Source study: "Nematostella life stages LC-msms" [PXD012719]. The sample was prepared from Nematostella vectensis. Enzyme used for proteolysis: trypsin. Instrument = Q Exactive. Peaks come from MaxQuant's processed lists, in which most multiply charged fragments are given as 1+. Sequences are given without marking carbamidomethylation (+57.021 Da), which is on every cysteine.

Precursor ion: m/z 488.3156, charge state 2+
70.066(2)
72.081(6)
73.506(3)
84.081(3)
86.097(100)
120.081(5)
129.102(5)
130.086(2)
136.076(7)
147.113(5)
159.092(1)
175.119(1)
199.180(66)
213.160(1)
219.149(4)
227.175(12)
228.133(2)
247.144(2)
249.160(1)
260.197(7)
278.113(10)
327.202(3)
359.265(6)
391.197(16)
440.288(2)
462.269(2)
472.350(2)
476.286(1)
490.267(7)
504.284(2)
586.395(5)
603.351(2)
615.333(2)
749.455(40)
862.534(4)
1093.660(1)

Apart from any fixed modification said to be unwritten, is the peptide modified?
No reportable modification.

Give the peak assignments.
* 147.113 = y(1)+
* 260.197 = y(2)+
* 359.265 = y(3)+
* 472.350 = y(4)+
* 586.395 = y(5)+
* 749.455 = y(6)+
* 862.534 = y(7)+
* 227.175 = b(2)+
* 504.284 = b(4)+
* 129.102 = y(1)-H2O+
* 130.086 = y(1)-NH3+
* 199.180 = a(2)+
* 476.286 = a(4)+
* 213.160 = int IV
* 228.133 = int NI
* 278.113 = int YN
* 327.202 = int NIV
* 391.197 = int IYN
* 440.288 = int NIVL
* 490.267 = int YNIV
* 72.081 = immonium V
* 84.081 = immonium K-NH3
* 86.097 = immonium L/I
* 136.076 = immonium Y

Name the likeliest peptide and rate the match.
1. LIYNIVLK	99%

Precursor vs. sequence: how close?
By calculation the m/z is 488.3155, which means an error of +0.2 ppm.

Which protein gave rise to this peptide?
Xaa-Pro dipeptidase (NEMVEDRAFT_v1g236342, A7RHF5), residues 304 to 311.

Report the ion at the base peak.
m/z 86.097 is due to immonium L/I, that is, the immonium ion of leucine or isoleucine.

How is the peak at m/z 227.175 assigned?
The ion b(2)+ gives the peak at m/z 227.175; it corresponds to the first 2 residues (LI), charge 1+.